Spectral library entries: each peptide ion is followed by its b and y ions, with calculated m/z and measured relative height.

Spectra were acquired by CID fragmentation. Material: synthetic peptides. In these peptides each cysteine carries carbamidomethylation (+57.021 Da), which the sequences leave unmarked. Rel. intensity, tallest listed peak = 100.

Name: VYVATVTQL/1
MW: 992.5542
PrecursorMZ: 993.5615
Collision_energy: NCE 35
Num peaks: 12
361.2082 7 y3
362.2074 3 b3
433.2445 3 b4
460.2766 5 y4
534.2922 22 b5
561.3243 11 y5
632.3614 14 y6
633.3607 84 b6
731.4298 11 y7
734.4083 27 b7
862.4669 100 b8
894.4931 12 y8

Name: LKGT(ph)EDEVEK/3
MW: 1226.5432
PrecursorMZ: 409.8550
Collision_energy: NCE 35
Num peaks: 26
147.1128 22 y1
188.1155 5 y3^2
240.6145 9 b4^2
242.1863 25 b2
252.6368 5 y4^2
276.1554 25 y2
299.2078 6 b3
305.1358 11 b5^2
310.1503 18 y5^2
362.6493 51 b6^2
374.6716 19 y6^2
375.2238 100 y3
427.1706 26 b7^2
465.1786 5 y7^2
476.7048 10 b8^2
480.2218 7 b4
493.6893 24 y8^2
504.2664 49 y4
541.2261 29 b9^2
557.7368 71 y9^2
609.2643 9 b5
619.2933 25 y5
724.2913 10 b6
748.3359 3 y6
853.3339 8 b7
952.4023 2 b8

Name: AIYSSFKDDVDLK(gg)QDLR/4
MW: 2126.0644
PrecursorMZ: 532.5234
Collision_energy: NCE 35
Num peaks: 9
185.1284 2 b2
288.2030 4 y2
443.7589 2 y6^2
486.9231 2 y11^3
550.8066 1 y8^2
564.9565 1 y13^3
593.9672 5 y14^3
648.3217 100 y15^3
686.0164 2 y16^3

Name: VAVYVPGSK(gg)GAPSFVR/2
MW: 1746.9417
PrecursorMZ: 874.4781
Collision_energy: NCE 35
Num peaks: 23
270.1812 3 b3
433.2445 23 b4
488.2722 2 y8^2
532.3130 15 b5
605.3406 18 y5
608.8253 44 y11^2
629.3657 1 b6
658.3595 11 y12^2
676.3777 2 y6
686.3872 1 b7
733.3992 10 y7
739.8912 10 y13^2
773.4192 1 b8
789.4254 7 y14^2
975.5370 3 y8
1015.5571 3 b9
1062.5691 2 y9
1119.5906 3 y10
1143.6157 5 b11
1216.6433 100 y11
1315.7117 6 y12
1478.7750 1 y13
1573.8373 1 b15

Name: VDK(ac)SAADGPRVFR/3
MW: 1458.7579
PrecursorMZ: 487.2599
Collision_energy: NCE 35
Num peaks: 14
215.1026 8 b2
366.2192 58 y6^2
385.2082 20 b3
423.7327 4 y7^2
459.2512 13 y8^2
472.2402 5 b4
494.7698 26 y9^2
538.2858 100 y10^2
543.2773 2 b5
614.3144 3 b6
623.3386 87 y11^2
680.8521 58 y12^2
729.3414 6 b7
731.4311 4 y6

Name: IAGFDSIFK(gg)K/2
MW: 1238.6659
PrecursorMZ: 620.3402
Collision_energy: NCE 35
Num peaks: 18
185.1284 8 b2
242.1499 11 b3
389.2183 29 b4
426.2347 3 y6^2
499.7689 10 y7^2
504.2453 26 b5
528.2797 100 y8^2
536.3191 72 y3
563.7982 95 y9^2
591.2773 15 b6
649.4032 22 y4
704.3614 11 b7
736.4352 57 y5
851.4298 83 b8
998.5306 13 y7
1055.5520 70 y8
1093.5676 26 b9
1126.5891 11 y9

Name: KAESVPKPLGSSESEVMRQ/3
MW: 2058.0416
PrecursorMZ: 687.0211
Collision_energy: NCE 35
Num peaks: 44
200.1394 2 b2
208.6106 1 b4^2
258.1448 4 b5^2
303.1775 10 y2
329.1819 4 b3
331.6682 2 y5^2
370.7187 4 b7^2
375.1842 2 y6^2
416.2140 5 b4
419.2451 2 b8^2
434.2180 19 y3
475.7871 4 b9^2
483.2215 6 y8^2
504.2979 6 b10^2
515.2824 43 b5
526.7375 4 y9^2
533.2864 23 y4
547.8138 9 b11^2
555.2482 5 y10^2
591.3299 18 b12^2
612.3351 14 b6
655.8512 82 b13^2
660.3167 74 y12^2
662.3290 25 y5
699.3672 9 b14^2
724.3641 5 y13^2
740.4301 16 b7
749.3610 42 y6
763.8885 24 b15^2
772.8905 100 y14^2
813.4227 19 b16^2
822.4247 15 y15^2
837.4828 3 b8
865.9407 35 y16^2
878.4036 15 y7
930.4620 60 y17^2
950.5670 9 b9
956.9935 54 b18^2
965.4357 100 y8
1052.4677 10 y9
1094.6205 6 b11
1109.4891 20 y10
1222.5732 3 y11
1319.6260 16 y12

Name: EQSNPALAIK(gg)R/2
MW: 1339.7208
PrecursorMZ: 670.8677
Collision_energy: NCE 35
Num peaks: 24
258.1085 5 b2
345.1405 1 b3
357.7347 2 y5^2
417.2568 42 y2
441.7796 14 y7^2
459.1834 5 b4
498.8011 5 y8^2
530.3409 41 y3
542.3171 8 y9^2
556.2361 3 b5
583.8118 5 b10^2
601.3780 82 y4
606.3464 5 y10^2
627.2733 5 b6
714.4621 31 y5
740.3574 11 b7
785.4992 9 y6
811.3945 7 b8
882.5519 100 y7
924.4785 7 b9
996.5949 10 y8
1083.6270 21 y9
1166.6165 8 b10
1211.6855 1 y10

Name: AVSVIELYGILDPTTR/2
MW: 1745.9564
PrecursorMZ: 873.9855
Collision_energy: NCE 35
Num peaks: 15
474.2671 79 y4
589.2940 100 y5
599.3399 1 b6
695.8824 1 y12^2
702.3781 32 y6
712.4240 7 b7
815.4622 12 y7
932.5088 9 b9
1035.5470 18 y9
1045.5928 36 b10
1148.6310 4 y10
1158.6769 67 b11
1273.7039 27 b12
1277.6736 5 y11
1390.7577 2 y12